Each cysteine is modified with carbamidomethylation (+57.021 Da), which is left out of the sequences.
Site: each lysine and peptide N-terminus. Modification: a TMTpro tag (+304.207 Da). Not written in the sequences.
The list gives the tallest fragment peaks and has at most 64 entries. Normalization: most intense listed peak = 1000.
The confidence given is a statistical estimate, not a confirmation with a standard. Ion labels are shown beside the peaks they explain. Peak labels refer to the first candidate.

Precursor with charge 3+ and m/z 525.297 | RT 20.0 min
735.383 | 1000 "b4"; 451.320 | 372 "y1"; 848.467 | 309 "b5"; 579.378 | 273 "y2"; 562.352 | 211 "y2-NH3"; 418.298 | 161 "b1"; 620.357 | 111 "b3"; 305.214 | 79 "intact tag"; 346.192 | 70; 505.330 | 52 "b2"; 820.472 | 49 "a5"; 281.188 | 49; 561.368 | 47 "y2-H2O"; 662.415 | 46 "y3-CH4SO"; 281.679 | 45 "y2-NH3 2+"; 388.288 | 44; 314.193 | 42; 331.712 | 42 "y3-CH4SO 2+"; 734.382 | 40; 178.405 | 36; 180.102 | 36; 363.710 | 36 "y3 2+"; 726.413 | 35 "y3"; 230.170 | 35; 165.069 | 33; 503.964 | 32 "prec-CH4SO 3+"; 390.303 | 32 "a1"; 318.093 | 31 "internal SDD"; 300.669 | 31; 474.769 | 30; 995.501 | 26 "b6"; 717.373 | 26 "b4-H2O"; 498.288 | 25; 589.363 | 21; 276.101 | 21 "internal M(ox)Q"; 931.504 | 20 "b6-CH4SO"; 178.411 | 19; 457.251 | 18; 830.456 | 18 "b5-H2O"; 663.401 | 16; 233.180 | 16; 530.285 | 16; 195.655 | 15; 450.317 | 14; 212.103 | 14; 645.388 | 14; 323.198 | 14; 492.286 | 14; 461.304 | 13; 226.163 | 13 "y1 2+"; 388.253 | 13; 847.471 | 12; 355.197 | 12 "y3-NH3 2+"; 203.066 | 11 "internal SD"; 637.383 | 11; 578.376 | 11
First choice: ISDDLM(ox)QK
Confidence: firm, 99%
PTMs: oxidation on M6
Chemical formula: C55[13C]14H118N12[15N]4O22S
Calculated mass: 1572.8678 Da
Matched intensity: 81%
Species: Homo sapiens
Measured neutral mass: 1572.869 Da

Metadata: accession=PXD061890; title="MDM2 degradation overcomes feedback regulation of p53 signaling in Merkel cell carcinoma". The specimen is from Homo sapiens. Proteolysis was carried out with trypsin. These are HCD spectra acquired on Orbitrap Fusion Lumos.